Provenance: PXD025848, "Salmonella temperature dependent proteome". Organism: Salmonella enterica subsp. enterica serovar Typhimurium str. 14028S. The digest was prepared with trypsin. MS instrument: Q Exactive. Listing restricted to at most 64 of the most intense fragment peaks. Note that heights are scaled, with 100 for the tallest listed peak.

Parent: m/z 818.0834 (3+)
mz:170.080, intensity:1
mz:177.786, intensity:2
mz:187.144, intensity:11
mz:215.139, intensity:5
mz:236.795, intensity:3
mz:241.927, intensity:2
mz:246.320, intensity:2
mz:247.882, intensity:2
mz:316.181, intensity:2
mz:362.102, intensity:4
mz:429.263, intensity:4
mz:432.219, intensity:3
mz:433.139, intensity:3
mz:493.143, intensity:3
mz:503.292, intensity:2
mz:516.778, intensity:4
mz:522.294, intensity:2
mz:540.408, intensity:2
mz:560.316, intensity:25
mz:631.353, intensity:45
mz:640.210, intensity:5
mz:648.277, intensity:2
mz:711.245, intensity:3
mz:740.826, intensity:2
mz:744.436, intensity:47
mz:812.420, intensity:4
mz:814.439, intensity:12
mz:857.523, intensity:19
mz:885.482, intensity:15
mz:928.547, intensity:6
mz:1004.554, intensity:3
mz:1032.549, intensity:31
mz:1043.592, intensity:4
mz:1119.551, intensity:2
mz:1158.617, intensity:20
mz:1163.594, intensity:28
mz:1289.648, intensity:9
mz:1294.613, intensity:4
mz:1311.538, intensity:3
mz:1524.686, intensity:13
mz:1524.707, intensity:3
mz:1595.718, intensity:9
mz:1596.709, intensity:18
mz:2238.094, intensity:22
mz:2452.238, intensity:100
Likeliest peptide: TLESGRAVAFMMDDALLAGERAK
Estimated confidence: very high
Modified residues: none
Elemental formula: C104H174N30O34S2
Precursor error: +1.4 ppm
Matched intensity: 90%
Bond coverage: 13 of 22
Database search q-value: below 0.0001
Precursor neutral mass: 2451.228 Da
Annotation: 187.14 -> a2; 215.14 -> b2; 316.18 -> y6(2+); 362.10 -> int(MDD); 429.26 -> y8(2+); 433.14 -> int(MDDA); 493.14 -> int(MMDD); 503.29 -> y4; 516.78 -> b10(2+); 522.29 -> y10(2+); 560.32 -> y5; 631.35 -> y6; 744.44 -> y7; 812.42 -> precursor-NH3(3+); 814.44 -> b8; 857.52 -> y8; 885.48 -> b9; 928.55 -> y9; 1004.55 -> a10; 1032.55 -> b10; 1043.59 -> y10; 1119.55 -> y21(2+); 1158.62 -> y11; 1163.59 -> b11; 1289.65 -> y12; 1294.61 -> b12; 1524.69 -> b14; 1595.72 -> b15; 2238.09 -> y21; 2452.24 -> precursor